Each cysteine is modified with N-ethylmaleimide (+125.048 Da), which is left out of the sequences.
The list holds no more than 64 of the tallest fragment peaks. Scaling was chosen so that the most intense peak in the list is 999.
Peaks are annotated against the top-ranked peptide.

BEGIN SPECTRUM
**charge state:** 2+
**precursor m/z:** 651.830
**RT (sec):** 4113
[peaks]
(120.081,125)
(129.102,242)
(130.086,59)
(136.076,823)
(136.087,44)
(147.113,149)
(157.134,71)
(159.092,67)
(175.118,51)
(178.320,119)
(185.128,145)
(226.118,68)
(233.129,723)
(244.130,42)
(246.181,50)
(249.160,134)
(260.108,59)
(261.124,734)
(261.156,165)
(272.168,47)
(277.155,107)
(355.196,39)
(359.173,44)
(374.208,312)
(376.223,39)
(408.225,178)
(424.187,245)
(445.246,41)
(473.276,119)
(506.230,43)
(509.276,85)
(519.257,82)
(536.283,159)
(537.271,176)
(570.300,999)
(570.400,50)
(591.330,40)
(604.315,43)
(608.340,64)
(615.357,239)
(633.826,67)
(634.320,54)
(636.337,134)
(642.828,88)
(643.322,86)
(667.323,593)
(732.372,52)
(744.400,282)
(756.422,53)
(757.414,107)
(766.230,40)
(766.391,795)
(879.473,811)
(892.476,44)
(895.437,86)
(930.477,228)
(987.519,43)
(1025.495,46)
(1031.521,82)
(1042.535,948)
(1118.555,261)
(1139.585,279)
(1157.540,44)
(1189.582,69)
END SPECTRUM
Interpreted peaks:
mz,ion
147.113,y1
261.156,y2
408.225,y3
536.283,y4
667.323,y5
766.391,y6
879.473,y7
1042.535,y8
1139.585,y9
570.300,y9²⁺
261.124,b2
424.187,b3
537.271,b4
636.337,b5
895.437,b7
129.102,y1-H2O
130.086,y1-NH3
244.130,y2-NH3
519.257,b4-H2O
233.129,a2
509.276,a4
608.340,a5
642.828,p-H2O²⁺
643.322,p-NH3²⁺
249.160,internal-YL-CO
260.108,internal-MQ
277.155,internal-YL
359.173,internal-VMQ
374.208,internal-PYL
376.223,internal-YLV
473.276,internal-PYLV
604.315,internal-PYLVM
732.372,internal-PYLVMQ
120.081,immonium F
136.076,immonium Y
Candidate peptides:
1) YPYLVMQFNK, 0.99
Monoisotopic mass: 1301.6478 Da | Explained intensity: 79% | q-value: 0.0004 | Order not shown by the fragments: none

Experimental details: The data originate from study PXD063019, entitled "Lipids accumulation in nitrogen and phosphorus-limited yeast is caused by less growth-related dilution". Organisms in this study: Yarrowia lipolytica and Rhodotorula toruloides. Sample conditions: strain: IFO0880; material: cells; method: label-free data-dependent acquisition, Orbitrap Fusion Lumos. Proteolysis was carried out with trypsin. Fragmentation was carried out by HCD.